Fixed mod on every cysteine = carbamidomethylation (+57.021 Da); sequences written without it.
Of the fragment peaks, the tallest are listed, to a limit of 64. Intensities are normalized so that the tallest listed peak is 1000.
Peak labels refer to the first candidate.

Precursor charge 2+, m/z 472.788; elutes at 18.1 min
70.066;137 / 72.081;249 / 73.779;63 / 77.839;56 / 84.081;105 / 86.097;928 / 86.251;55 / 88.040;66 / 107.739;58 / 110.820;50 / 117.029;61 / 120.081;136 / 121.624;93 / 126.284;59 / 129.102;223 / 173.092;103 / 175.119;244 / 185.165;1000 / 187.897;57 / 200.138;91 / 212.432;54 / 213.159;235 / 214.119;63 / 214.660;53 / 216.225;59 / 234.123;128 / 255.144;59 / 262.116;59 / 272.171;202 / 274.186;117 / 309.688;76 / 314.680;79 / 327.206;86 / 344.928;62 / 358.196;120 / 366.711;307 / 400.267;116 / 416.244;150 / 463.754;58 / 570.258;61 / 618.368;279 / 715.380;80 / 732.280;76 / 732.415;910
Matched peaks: 175.12 y1, 272.17 y2, 400.27 y3, 618.37 y5, 309.69 y5²⁺, 732.42 y6, 366.71 y6²⁺, 416.24 y7²⁺, 213.16 b2, 327.21 b3, 255.14 y2-NH3, 358.20 y6-NH3²⁺, 185.17 a2, 200.14 AK internal, 214.12 VN internal, 234.12 NF-CO internal, 262.12 NF internal, 70.07 imm P, 72.08 imm V, 84.08 imm K-NH3, 86.10 imm L/I, 120.08 imm F
Shortlist:
1) LVNFAKPR: 0.99
Modified residues: none; Calculated monoisotopic mass: 943.5603 Da; Intensity explained: 78%; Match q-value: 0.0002

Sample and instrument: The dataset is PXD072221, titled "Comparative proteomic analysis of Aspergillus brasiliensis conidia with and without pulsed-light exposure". The analysed material came from Aspergillus brasiliensis CBS 101740. Conditions of this sample: strain: CBS 101740; material: conidia; treatment: pulsed light; dose: 1.24 J/cm2. Proteins were digested with trypsin. Note that the instrument was Q Exactive HF.